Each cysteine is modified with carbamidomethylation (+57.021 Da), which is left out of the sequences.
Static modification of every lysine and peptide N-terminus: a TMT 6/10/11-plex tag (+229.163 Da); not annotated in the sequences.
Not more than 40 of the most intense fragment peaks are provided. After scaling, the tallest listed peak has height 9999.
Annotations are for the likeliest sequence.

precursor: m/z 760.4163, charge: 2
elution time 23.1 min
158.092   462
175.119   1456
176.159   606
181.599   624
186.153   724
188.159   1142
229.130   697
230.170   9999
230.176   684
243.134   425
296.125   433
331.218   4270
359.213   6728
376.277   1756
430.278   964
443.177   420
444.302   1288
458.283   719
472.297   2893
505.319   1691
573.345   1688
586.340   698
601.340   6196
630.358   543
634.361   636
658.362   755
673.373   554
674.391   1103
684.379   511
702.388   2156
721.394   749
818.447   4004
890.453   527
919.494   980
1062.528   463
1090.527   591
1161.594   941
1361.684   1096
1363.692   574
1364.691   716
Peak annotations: y1 +K at 376.277; y2 +E at 505.319; y3 +E at 634.361; y4 +S at 721.394; y5 +P at 818.447; y6 +T at 919.494; b1 +E at 359.213; b2 +L at 472.297; b3 +E at 601.340; b4 +T at 702.388; b4-H2O at 684.379; a1 at 331.218; a2 at 444.302; a3 at 573.345; a4 at 674.391; internal LE at 243.134; internal PSEE at 443.177; tag ion at 230.170
First choice: ELETPSEEK [high]
Explained intensity: 75%
Backbone bonds with an ion: 8 of 8
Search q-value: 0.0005
Organism: Rattus norvegicus
Observed mass: 1518.818 Da

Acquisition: Sample from Rattus norvegicus. The sample: material: whole brain. The protease here was trypsin. MS instrument: Orbitrap Fusion | fragmentation: HCD.